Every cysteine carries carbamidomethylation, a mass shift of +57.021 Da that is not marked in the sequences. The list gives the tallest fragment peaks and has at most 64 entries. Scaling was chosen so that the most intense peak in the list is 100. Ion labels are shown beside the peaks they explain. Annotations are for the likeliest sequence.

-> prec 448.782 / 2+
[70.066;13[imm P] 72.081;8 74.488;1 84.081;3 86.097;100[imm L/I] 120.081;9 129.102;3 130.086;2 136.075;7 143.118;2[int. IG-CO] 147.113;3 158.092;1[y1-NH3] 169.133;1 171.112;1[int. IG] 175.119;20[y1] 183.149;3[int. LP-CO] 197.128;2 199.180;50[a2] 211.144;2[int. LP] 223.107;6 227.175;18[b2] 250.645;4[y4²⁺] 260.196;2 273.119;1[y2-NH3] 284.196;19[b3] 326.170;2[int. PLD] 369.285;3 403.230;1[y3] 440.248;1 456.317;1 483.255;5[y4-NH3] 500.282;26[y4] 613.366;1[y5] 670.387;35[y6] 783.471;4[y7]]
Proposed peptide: LIGLPLDR (near certain, 99%)
Modified residues: none
Matched intensity: 86%
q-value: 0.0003
From protein: Outer membrane efflux protein (TEPIRE1_0318, F4LTF8)
Protein positions: 222-229
Neutral mass: 895.549 Da
Order not fixed by the main ion series: L6-D7

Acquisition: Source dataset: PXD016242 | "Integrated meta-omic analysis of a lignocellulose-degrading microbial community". Conditions of this sample: organism: SEM1b microbial consortium (Ruminiclostridium thermocellum, Coprothermobacter proteolyticus, Methanothermobacter thermautotrophicus and others); material: cells from culture; medium: spruce cellulose medium; time: 18 h. Protein digestion was performed with trypsin. The instrument was Q Exactive, and the fragmentation method was HCD.